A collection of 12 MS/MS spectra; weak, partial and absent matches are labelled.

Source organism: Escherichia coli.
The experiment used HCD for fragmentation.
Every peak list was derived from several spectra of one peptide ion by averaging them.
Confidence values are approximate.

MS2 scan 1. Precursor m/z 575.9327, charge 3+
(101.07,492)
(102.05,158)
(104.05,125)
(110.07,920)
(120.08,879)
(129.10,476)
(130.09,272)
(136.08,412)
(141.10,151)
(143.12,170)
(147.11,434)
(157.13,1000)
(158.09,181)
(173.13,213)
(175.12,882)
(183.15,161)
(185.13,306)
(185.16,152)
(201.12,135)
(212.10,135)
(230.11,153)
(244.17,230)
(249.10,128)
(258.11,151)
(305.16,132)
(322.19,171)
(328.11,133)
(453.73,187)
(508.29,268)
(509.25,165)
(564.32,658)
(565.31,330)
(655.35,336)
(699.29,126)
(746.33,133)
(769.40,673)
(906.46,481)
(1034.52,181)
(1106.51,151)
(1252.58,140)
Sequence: ALQECM[+15.9949]QHNFSVFR (confidence 0.99)
Modifications: oxidation on M6 | Molecular formula: C74H112N22O22S2
Marked peaks: 157.13 = a2+; 110.07 = Imm-H; 175.12 = y1+; 120.08 = Imm-F; 769.40 = y6+; 101.07 = Imm-Q; 906.46 = y7+; 655.35 = y5+; 185.13 = b2+; 508.29 = y4+; 453.73 = y7++; 158.09 = y1-NH3+; 1034.52 = y8+; 322.19 = y2+; 509.25 = y8-NH3++; 102.05 = Imm-E; 230.11 = int. QE-CO; 258.11 = int. QE; 305.16 = y2-NH3+; 104.05 = Imm-M

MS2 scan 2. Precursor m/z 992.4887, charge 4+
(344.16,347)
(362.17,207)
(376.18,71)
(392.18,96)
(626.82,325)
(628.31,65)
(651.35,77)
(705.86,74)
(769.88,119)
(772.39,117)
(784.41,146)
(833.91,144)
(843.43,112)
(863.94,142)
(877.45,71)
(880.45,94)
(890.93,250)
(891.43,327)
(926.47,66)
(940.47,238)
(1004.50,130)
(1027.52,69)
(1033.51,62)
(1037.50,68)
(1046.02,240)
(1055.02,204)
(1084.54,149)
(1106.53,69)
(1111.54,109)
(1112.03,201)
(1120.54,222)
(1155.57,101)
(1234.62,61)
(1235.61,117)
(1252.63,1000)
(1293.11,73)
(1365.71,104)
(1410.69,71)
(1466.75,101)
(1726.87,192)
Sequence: YVEVHRPLSAEEQQN[+0.9840]VQTMPYTLPAGFTQFKDNK (confidence 0.55); else YVEVHRPLSAEEQQNVQ[+0.9840]TMPYTLPAGFTQFKDNK (confidence 0.45)
Positional isomers that this scan does not fully resolve.
Marked peaks, taking the likeliest candidate: 1252.63 = y11+; 344.16 = int. PYT-H2O; 891.43 = b15++; 626.82 = y11++; 362.17 = int. PYT; 1112.03 = b19-H2O++; 1726.87 = y15+; 1084.54 = y9+; 784.41 = b6+; 833.91 = b14++; 863.94 = y15++; 769.88 = b13++; 1235.61 = y32+++; 1365.71 = y12+; 1466.75 = y13+; 1155.57 = y10+; 392.18 = b3+; 880.45 = y7+; 651.35 = y5+; 705.86 = b12++; 1410.69 = b12+; 376.18 = y3+; 1027.52 = y8+; 628.31 = b5+; 1234.62 = y11-H2O+

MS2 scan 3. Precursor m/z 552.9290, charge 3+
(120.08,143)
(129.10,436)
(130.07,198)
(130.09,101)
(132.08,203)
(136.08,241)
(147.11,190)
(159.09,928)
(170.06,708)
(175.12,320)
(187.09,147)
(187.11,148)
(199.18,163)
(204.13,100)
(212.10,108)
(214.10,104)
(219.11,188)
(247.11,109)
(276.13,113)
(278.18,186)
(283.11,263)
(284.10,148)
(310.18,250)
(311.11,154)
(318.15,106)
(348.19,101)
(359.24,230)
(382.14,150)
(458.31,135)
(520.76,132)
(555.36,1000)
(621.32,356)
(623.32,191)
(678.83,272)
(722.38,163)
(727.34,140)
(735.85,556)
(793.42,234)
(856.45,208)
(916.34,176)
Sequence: WNN[+0.9840]NRN[+0.9840]GEDPVAIR (confidence 0.85); else WNN[+0.9840]N[+0.9840]RNGEDPVAIR (confidence 0.10)
Positional isomers that this scan does not fully resolve.
Modifications: deamidation on N3 and deamidation on N6 | Molecular formula: C69H105N23O25
Marked peaks, taking the likeliest candidate: 555.36 = y5+; 159.09 = Imm-W; 735.85 = y13++; 621.32 = y11++; 175.12 = y1+; 678.83 = y12++; 359.24 = y3+; 856.45 = y8+; 278.18 = y5++; 284.10 = b2-NH3+; 727.34 = y13-NH3++; 458.31 = y4+

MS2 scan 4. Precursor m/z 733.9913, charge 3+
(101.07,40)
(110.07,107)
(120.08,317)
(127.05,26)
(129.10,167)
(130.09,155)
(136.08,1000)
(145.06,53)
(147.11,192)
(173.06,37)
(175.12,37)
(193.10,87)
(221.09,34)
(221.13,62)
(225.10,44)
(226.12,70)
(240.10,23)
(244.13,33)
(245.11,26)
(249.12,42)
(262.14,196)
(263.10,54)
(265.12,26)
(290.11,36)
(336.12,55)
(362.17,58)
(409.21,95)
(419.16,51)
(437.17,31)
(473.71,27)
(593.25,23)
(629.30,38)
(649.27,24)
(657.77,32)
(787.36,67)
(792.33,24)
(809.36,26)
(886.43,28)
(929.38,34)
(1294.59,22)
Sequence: DGYTFVSHQQEVGTGYFDK and a sodium ion in place of a proton (+21.982 Da), position not fixed by the fragments (confidence 0.99)
Marked peaks: 136.08 = Imm-Y; 120.08 = Imm-F; 262.14 = y2+; 147.11 = y1+; 129.10 = y1-H2O+; 130.09 = y1-NH3+; 110.07 = Imm-H; 409.21 = y3+; 193.10 = int. GY-CO; 787.36 = y7+; 221.13 = int. TF-CO; 263.10 = int. FD; 225.10 = int. SH; 249.12 = int. TF; 101.07 = Imm-Q; 629.30 = y5+; 929.38 = b8+; 221.09 = int. GY; 244.13 = y2-H2O+; 657.77 = b11++; 886.43 = y8+; 265.12 = int. YT; 245.11 = y2-NH3+; 649.27 = b11-NH3++; 792.33 = b7+; 593.25 = b10++

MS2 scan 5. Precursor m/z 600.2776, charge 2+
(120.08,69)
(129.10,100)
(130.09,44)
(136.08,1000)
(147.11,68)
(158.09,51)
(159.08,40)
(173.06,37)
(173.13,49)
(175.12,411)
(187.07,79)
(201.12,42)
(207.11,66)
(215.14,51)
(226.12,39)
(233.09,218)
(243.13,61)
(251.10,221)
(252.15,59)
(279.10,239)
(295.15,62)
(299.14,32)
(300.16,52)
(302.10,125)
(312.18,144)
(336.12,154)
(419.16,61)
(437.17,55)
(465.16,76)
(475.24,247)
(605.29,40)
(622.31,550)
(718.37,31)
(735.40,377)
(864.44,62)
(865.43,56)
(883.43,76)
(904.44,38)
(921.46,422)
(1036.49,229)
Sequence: YDGEIFYHR (confidence 0.99)
Modifications: none | Molecular formula: C56H74N14O16
Marked peaks: 136.08 = Imm-Y; 622.31 = y4+; 921.46 = y7+; 175.12 = y1+; 735.40 = y5+; 475.24 = y3+; 279.10 = b2+; 1036.49 = y8+; 251.10 = a2+; 336.12 = b3+; 312.18 = y2+; 302.10 = int. DGE; 187.07 = int. GE; 465.16 = b4+; 120.08 = Imm-F; 864.44 = y6+; 295.15 = y2-NH3+; 243.13 = int. EI; 865.43 = y6+ isotope; 437.17 = a4+; 300.16 = int. GEI; 158.09 = y1-NH3+; 215.14 = int. EI-CO; 605.29 = y4-NH3+; 159.08 = int. GE-CO; 904.44 = y7-NH3+; 173.06 = int. DG; 718.37 = y5-NH3+

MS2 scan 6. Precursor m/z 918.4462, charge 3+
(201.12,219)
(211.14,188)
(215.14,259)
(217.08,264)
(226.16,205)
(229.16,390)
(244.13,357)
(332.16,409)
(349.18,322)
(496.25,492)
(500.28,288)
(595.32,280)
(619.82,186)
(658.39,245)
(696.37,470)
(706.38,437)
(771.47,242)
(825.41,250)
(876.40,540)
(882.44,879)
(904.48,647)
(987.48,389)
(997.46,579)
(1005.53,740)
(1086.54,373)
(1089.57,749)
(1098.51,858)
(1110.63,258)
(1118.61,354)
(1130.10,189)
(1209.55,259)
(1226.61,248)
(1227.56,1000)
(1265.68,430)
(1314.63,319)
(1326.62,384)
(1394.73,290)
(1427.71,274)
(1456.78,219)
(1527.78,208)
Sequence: YSVLTAAHWGPMLVETDGETVFSSR (confidence 0.99)
Modifications: none | Molecular formula: C123H185N31O39S
Marked peaks: 1227.56 = y11+; 882.44 = y8+; 1098.51 = y10+; 997.46 = y9+; 496.25 = y4+; 696.37 = y6+; 706.38 = b7+; 332.16 = b3-H2O+; 1326.62 = y12+; 1086.54 = b10+; 244.13 = int. TAA; 349.18 = y3+; 1314.63 = b12+; 595.32 = y5+; 1427.71 = b13+; 217.08 = int. TD; 215.14 = int. LT; 1209.55 = y11-H2O+; 825.41 = y7+; 201.12 = int. TV

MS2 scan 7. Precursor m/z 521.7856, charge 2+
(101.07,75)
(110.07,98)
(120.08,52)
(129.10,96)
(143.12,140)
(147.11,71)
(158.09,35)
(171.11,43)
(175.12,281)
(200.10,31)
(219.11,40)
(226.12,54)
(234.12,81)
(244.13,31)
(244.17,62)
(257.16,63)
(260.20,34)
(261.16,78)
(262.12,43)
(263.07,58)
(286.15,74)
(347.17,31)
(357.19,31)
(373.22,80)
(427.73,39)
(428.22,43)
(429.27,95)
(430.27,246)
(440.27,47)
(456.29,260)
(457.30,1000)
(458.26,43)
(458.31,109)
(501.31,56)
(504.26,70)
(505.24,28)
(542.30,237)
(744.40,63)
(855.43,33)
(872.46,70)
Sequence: AVQQN[+0.9840]KPTR (confidence 0.85); else AVQQ[+0.9840]NKPTR (confidence 0.15)
Positional isomers that this scan does not fully resolve.
Modifications: deamidation on N5 | Molecular formula: C43H75N15O15
Marked peaks, taking the likeliest candidate: 175.12 = y1+; 143.12 = a2+; 373.22 = y3+; 101.07 = Imm-Q; 872.46 = y7+; 744.40 = y6+; 501.31 = y4+; 428.22 = y7-NH3++; 171.11 = b2+; 427.73 = y7-H2O++; 158.09 = y1-NH3+; 855.43 = y7-NH3+

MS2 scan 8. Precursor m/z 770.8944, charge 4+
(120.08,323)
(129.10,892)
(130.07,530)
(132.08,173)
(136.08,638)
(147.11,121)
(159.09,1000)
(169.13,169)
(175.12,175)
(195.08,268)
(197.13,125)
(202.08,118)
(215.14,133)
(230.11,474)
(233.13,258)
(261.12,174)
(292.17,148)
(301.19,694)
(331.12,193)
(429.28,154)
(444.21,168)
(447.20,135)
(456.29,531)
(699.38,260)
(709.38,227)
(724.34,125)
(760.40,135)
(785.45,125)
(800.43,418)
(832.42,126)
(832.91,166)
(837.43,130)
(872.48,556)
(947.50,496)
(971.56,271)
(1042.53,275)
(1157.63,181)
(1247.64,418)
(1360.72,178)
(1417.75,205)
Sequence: YKEGKPVFYYTWTPYWVSNELKPGK (confidence 0.90)
Modifications: none | Molecular formula: C151H210N32O38
Marked peaks: 159.09 = Imm-W; 129.10 = y1-H2O+; 301.19 = y3+; 136.08 = Imm-Y; 872.48 = y8+; 120.08 = Imm-F; 971.56 = y9+; 233.13 = int. PY-CO; 709.38 = y12++; 1417.75 = y12+; 331.12 = int. SNE; 1157.63 = y10+; 261.12 = int. PY; 169.13 = int. PV-CO; 444.21 = int. SNEL; 832.91 = b13++ isotope; 429.28 = y4+; 292.17 = b2+; 447.20 = int. PYW; 832.42 = b13++; 197.13 = int. PV; 785.45 = y7+; 147.11 = y1+; 202.08 = int. SN

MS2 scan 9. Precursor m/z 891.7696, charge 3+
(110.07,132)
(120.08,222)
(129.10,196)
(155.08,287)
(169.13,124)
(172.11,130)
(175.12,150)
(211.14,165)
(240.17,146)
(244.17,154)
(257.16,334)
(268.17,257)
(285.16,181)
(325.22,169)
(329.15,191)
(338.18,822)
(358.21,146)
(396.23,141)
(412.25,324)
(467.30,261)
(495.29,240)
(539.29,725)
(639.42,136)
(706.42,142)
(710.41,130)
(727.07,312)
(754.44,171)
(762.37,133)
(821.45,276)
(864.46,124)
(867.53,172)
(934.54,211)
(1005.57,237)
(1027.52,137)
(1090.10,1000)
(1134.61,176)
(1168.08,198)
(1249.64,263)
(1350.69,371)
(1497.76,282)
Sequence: YRDLVDSLIN[+0.9840]FGDHYQVLADYR (confidence 0.60)
Marked peaks: 338.18 = y2+; 120.08 = Imm-F; 175.12 = y1+; 1027.52 = y8+; 762.37 = b6+; 110.07 = Imm-H; 864.46 = y7+

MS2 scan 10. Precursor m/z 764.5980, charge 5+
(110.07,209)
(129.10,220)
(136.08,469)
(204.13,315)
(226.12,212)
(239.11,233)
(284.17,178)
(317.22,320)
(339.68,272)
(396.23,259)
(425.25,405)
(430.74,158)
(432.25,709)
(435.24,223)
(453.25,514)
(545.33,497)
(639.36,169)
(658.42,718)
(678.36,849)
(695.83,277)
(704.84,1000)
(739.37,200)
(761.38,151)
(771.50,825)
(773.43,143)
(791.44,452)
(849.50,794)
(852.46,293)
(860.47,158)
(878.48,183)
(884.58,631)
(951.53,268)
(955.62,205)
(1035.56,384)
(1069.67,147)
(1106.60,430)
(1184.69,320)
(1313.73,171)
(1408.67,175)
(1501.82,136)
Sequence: YKGQYVLVVDGSIPLKDNGIYC[+57.0215]MVAGEPIVDHIR (confidence 0.60)
Marked peaks: 849.50 = y7+; 136.08 = Imm-Y; 1106.60 = y10+; 1035.56 = y9+; 852.46 = b7+; 951.53 = b8+; 110.07 = Imm-H; 639.36 = y5+; 1501.82 = b14-H2O+

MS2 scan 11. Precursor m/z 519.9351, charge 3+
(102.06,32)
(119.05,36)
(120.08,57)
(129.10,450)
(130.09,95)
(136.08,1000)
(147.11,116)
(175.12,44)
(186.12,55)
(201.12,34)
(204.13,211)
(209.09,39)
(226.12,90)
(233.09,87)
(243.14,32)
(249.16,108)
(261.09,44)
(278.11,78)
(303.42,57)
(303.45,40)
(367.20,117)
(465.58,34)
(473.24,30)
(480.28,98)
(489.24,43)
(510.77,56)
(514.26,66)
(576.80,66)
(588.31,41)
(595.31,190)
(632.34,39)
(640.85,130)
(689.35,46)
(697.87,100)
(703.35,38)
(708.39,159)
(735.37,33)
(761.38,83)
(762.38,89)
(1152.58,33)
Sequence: YNKDSNKLDLYGK (confidence 0.99)
Modifications: none | Molecular formula: C69H108N18O23
Marked peaks: 136.08 = Imm-Y; 129.10 = y1-H2O+; 204.13 = y2+; 595.31 = y5+; 708.39 = y6+; 640.85 = y11++; 367.20 = y3+; 147.11 = y1+; 697.87 = y12++; 480.28 = y4+; 130.09 = y1-NH3+; 278.11 = b2+; 576.80 = y10++; 514.26 = parent-NH3+++; 510.77 = y9-NH3++; 186.12 = y2-H2O+; 689.35 = y12-NH3++; 261.09 = b2-NH3+; 632.34 = y11-NH3++; 465.58 = y12+++; 243.14 = int. NK; 473.24 = b8-H2O++

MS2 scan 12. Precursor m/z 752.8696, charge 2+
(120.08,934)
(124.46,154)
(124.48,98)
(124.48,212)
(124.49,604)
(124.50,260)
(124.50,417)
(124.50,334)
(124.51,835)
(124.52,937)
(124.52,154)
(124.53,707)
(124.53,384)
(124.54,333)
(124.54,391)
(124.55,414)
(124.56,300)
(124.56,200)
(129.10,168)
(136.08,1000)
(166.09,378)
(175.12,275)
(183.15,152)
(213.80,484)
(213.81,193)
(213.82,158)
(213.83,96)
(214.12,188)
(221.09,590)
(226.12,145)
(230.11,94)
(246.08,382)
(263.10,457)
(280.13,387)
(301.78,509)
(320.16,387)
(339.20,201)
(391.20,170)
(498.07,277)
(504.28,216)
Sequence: YGVIALGDSSYVNF (confidence 0.90)
Modifications: none | Molecular formula: C70H101N15O22
Marked peaks: 136.08 = Imm-Y; 120.08 = Imm-F; 221.09 = b2+; 263.10 = y2-NH3+; 320.16 = b3+; 280.13 = y2+; 166.09 = y1+; 504.28 = b5+